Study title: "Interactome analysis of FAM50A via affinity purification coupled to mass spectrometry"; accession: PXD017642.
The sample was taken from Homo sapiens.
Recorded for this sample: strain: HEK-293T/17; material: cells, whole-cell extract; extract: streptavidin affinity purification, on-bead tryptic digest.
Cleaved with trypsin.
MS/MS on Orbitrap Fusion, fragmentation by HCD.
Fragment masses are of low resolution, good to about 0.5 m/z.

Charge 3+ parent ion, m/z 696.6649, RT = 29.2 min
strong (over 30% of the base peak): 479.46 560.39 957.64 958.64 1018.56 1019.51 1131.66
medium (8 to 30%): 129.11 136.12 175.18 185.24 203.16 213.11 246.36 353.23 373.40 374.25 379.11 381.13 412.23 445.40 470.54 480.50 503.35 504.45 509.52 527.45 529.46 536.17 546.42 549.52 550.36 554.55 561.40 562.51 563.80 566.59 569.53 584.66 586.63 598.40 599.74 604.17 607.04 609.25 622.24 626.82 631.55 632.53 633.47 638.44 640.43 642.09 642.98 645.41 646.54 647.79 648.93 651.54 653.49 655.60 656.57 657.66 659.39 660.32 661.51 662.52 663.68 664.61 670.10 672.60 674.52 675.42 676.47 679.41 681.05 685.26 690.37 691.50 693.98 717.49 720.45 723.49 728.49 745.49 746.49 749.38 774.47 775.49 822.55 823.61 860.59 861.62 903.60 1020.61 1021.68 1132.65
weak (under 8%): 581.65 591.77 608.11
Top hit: RTEEEEEDLPDAQTAAKR
Assignment confidence: 0.99
Molecular formula: C84H138N26O36
Error: -1.8 ppm
Intensity explained: 41%
Backbone bonds with an ion: 10 of 17
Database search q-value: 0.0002
Taxon: Homo sapiens
Precursor neutral mass: 2086.973 Da
Residues the ladder does not order: R1-E5, E7-D8, A15-K17
Interpreted peaks:
  175.18 y_1
  445.40 y_4
  479.46 y_9^2
  529.46 y_5-17
  536.17 y_10^2
  546.42 y_5
  566.59 b_9^2
  645.41 b_5
  646.54 b_5 isotope
  672.60 b_11^2
  674.52 y_6
  728.49 y_7-17
  745.49 y_7
  746.49 y_7 isotope
  774.47 b_6
  775.49 b_6 isotope
  822.55 b_14^2
  860.59 y_8
  861.62 y_8 isotope
  957.64 y_9 or b_17^2
  1018.56 b_8
  1019.51 b_8 isotope
  1131.66 b_9
  1132.65 b_9 isotope